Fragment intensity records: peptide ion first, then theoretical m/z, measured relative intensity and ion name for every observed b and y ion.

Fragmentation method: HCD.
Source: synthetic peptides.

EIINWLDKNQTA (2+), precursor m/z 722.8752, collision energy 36
191.103 32 y2
243.134 100 b2
356.218 10 b3
433.204 7 y4
470.261 12 b4
561.299 18 y5
656.340 13 b5
676.326 27 y6
789.410 28 y7
975.489 10 y8
1012.546 12 b8
1089.532 11 y9

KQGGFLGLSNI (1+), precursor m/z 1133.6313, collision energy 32
246.145 6 y2
257.161 14 b2
314.182 9 b3
333.177 11 y3
371.204 8 b4
518.272 47 b5
616.366 17 y6
631.356 100 b6
688.378 48 b7
763.435 8 y7
801.462 96 b8
877.478 5 y9
888.494 37 b9
1002.537 39 b10
1005.536 8 y10

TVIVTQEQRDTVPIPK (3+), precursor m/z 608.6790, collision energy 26
147.113 2 y1
201.123 27 b2
244.166 20 y2
314.207 9 b3
413.276 2 b4
454.302 6 y4
527.306 2 y9++
591.828 2 y10++
654.419 2 y6
655.857 5 y11++
706.381 31 y12++
755.915 41 y13++
812.457 100 y14++
861.991 1 y15++
1170.611 5 b10

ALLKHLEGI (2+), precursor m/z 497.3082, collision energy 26
132.102 14 y1
185.128 70 b2
189.123 48 y2
282.187 1 b5++
298.213 11 b3
318.166 13 y3
338.729 8 b6++
348.706 3 y6++
403.250 100 b7++
405.248 82 y7++
426.307 3 b4
431.250 7 y4
431.761 54 b8++
461.790 48 y8++
563.366 14 b5
568.309 25 y5
676.450 34 b6
696.404 44 y6
805.493 34 b7
809.488 89 y7
862.515 10 b8
922.572 2 y8

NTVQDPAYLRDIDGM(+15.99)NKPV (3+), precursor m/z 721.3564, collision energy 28
215.139 48 y2
216.098 80 b2
315.166 18 b3
343.234 7 y3
443.225 6 b4
661.334 24 y6
802.909 100 y14++
860.422 51 y15++
889.405 6 b8
924.451 60 y16++
973.986 32 y17++

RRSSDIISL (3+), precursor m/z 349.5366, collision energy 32
132.102 10 y1
157.108 1 b2++
200.624 1 b3++
219.134 6 y2
244.140 1 b4++
301.654 100 b5++
358.196 10 b6++
414.738 3 b7++
458.254 1 b8++
487.274 1 b4
602.300 4 b5
715.385 3 b6
828.469 1 b7

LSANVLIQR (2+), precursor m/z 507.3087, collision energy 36
175.119 25 y1
201.123 24 b2
272.160 1 b3
303.178 18 y2
386.203 7 b4
416.262 45 y3
485.272 7 b5
529.346 100 y4
598.356 1 b6
628.414 38 y5
742.457 48 y6
813.494 64 y7
900.526 64 y8

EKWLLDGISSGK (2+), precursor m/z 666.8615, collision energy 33
147.113 6 y1
204.134 16 y2
258.145 25 b2
291.166 22 y3
378.198 59 y4
444.224 52 b3
491.282 7 y5
538.293 1 y10++
548.304 62 y6
557.308 15 b4
602.340 12 y11++
663.331 72 y7
670.392 8 b5
776.415 100 y8
785.419 4 b6
889.499 86 y9
955.525 1 b8
1075.578 93 y10

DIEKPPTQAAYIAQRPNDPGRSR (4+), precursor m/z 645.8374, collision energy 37
175.119 8 y1
229.118 15 b2
286.667 100 y5++
358.161 3 b3
572.326 32 y5
627.327 4 y11++
634.329 4 y17+++
666.680 10 y18+++
683.869 6 y12++
699.031 42 y19+++
765.400 5 y13++
800.919 8 y14++
836.437 5 y15++
999.517 8 y18++